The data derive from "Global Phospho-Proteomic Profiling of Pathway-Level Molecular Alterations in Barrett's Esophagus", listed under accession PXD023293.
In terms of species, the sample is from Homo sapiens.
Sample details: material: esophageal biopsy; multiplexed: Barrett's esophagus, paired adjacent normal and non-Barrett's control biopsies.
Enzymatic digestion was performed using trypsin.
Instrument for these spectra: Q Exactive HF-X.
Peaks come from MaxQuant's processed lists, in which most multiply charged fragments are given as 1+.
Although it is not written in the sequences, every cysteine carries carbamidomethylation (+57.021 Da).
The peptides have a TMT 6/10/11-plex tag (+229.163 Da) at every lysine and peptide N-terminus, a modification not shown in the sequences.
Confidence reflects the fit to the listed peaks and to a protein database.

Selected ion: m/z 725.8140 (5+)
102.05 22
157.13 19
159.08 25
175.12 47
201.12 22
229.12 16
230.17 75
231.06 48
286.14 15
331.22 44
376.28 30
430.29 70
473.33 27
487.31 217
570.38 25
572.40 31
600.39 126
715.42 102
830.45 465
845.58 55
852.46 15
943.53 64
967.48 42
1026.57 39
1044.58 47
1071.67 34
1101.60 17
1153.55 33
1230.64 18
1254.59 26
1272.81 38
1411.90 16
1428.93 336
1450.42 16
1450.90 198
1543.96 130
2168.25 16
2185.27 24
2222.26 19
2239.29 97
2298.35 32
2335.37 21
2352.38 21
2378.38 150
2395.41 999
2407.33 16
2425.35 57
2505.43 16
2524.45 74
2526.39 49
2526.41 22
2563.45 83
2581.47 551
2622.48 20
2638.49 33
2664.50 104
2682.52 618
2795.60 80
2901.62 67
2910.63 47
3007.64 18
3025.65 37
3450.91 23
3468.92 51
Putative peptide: TVGIDDLTGEPLIQREDDKPETVIKR
Assignment confidence: 0.99
Modified residues: only the fixed ones
Mass error: -0.2 ppm
Share of listed intensity explained: 84%
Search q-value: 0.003
Protein: GTP:AMP phosphotransferase AK3, mitochondrial (AK3, Q9UIJ7)
Location: 147-172
Species: Homo sapiens
Precursor neutral mass: 3624.034 Da
Order not shown by the fragments: I13-D17, P20-E21, T22-K25
Peak labels: immonium E at 102.05 | internal TG at 159.08 | y1 at 175.12 | internal TV at 201.12 | internal ID at 229.12 | whole tag at 230.17 | internal DD at 231.06 | internal GID at 286.14 | b1 at 331.22 | b2 at 430.29 | b3 at 487.31 | a4 at 572.40 | b4 at 600.39 | b5 at 715.42 | b6 at 830.45 | y5 at 845.58 | b7 at 943.53 | b8-H2O at 1026.57 | b8 at 1044.58 | y7 at 1071.67 | b9 at 1101.60 | b10 at 1230.64 | y8-NH3 at 1411.90 | y8 at 1428.93 | y9 at 1543.96 | y14-NH3 at 2168.25 | y14 at 2185.27 | y15 at 2298.35 | y16-NH3 at 2378.38 | y16 at 2395.41 | y17 at 2524.45 | y18-H2O at 2563.45 | y18 at 2581.47 | y19-H2O at 2664.50 | y19 at 2682.52 | y20 at 2795.60 | y21 at 2910.63 | y22-H2O at 3007.64 | y22 at 3025.65 | b25 at 3450.91